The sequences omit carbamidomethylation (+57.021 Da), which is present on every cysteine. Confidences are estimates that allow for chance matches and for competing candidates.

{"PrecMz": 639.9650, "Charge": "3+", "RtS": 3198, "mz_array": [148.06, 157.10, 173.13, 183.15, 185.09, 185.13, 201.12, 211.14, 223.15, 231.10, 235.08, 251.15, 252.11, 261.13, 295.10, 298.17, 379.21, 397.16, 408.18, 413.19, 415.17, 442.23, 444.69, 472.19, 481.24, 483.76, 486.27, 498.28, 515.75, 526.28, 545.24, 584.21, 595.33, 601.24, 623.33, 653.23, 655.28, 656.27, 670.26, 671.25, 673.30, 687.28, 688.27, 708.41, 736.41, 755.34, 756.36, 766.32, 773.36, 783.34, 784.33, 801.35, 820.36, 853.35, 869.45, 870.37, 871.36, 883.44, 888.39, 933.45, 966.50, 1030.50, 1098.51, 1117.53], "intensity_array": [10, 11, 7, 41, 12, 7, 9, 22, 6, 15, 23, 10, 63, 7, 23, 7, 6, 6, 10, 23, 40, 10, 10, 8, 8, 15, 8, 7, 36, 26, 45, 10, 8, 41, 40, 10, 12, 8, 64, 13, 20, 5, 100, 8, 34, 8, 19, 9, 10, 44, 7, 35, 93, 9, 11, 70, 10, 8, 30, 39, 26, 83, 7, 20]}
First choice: NHYGESISPLFQHIM[Oxidation]E
How sure: 0.99
Lower-ranked matches: none
Theoretical neutral mass: 1916.8727 Da; Backbone bonds with an ion: 14 of 15; Protein: Ribose-phosphate pyrophosphokinase 1 (SMACR_01739, A0A8S9A267); Species: Sordaria macrospora
Peak assignments: y1 148.06, int. SP-CO 157.10, int. SI-CO 173.13, int. PL-CO 183.15, int. SP 185.09, int. SI 201.12, int. PL 211.14, int. HI-CO 223.15, y2-CH4SO 231.10, b2-NH3 235.08, int. HI 251.15, b2 252.11, int. IM[Oxidation] 261.13, y2 295.10, int. ISP 298.17, int. QHI 379.21, b3-H2O 397.16, y3 408.18, int. FQH 413.19, b3 415.17, b8^2 444.69, b4 472.19, y4-CH4SO 481.24, y8-CH4SO^2 483.76, int. PLFQ 486.27, y8^2 515.75, int. LFQH 526.28, y4 545.24, b5-NH3 584.21, b5 601.24, int. PLFQH 623.33, y5-H2O 655.28, y5-NH3 656.27, b6-H2O 670.26, y5 673.30, b6 688.27, int. PLFQHI 736.41, a7 773.36, b7-H2O 783.34, b7-NH3 784.33, b7 801.35, y6 820.36, y7-CH4SO 869.45, b8-H2O 870.37, b8-NH3 871.36, b8 888.39, y7 933.45, y8-CH4SO 966.50, y8 1030.50, b10 1098.51, y9 1117.53

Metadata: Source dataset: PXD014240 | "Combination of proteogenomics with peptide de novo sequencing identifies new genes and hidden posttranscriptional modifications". Taxonomy: Sordaria macrospora. The sample: strain: R19027 (wild type); genotype: wild type; genome: PRJNA391581; material: mycelium; time: 7 days; medium: BMM liquid medium; method: trypsin digestion, pH 8. The peptides result from digestion with trypsin.